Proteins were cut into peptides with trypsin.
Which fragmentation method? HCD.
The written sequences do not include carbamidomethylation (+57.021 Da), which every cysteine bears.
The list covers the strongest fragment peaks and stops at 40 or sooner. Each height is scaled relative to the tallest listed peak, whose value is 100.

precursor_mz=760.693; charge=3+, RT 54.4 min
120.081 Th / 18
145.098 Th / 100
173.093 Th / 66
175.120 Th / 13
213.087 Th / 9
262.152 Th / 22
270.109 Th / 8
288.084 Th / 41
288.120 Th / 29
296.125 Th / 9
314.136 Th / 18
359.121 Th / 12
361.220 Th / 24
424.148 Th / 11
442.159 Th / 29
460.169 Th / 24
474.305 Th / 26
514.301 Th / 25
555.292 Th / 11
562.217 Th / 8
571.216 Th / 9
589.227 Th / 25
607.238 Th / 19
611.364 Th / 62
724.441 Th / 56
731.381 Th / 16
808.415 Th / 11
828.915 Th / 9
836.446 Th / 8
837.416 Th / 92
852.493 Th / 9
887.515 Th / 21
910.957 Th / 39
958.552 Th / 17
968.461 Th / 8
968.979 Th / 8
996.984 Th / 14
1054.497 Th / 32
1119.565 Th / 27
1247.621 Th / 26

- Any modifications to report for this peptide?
  Yes. Modification(s): deamidation on Q11.

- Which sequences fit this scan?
  * TADGDFPDTIQ[Deamidated]CAYIHLVSR (prob. 99%)

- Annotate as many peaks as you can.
  120.081 is immonium F, 145.098 is a_2, 173.093 is b_2, 175.120 is y_1, 213.087 is PD internal, 262.152 is y_2, 270.109 is b_3-H2O, 288.084 is DGD internal, 288.120 is b_3, 296.125 is PDT-H2O internal, 314.136 is PDT internal, 359.121 is ADGD internal, 361.220 is y_3, 442.159 is b_5-H2O, 460.169 is b_5, 474.305 is y_4, 589.227 is b_6-H2O, 607.238 is b_6, 611.364 is y_5, 724.441 is y_6, 731.381 is y_12++, 828.915 is y_14-NH3++, 837.416 is y_14++, 887.515 is y_7, 910.957 is y_15++, 958.552 is y_8, 968.461 is y_16++, 996.984 is y_17++, 1054.497 is y_18++, 1247.621 is y_10

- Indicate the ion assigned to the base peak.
  m/z 145.098 is identified as a_2, representing the first 2 residues (TA), charge 1+, minus CO.

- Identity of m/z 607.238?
  The m/z 607.238 peak is b_6, meaning the first 6 residues (TADGDF), charge 1+.

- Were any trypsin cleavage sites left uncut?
  None were missed.

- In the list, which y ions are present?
  y1, y2, y3, y4, y5, y6, y7, y8, y10, y12, y14, y15, y16, y17 and y18.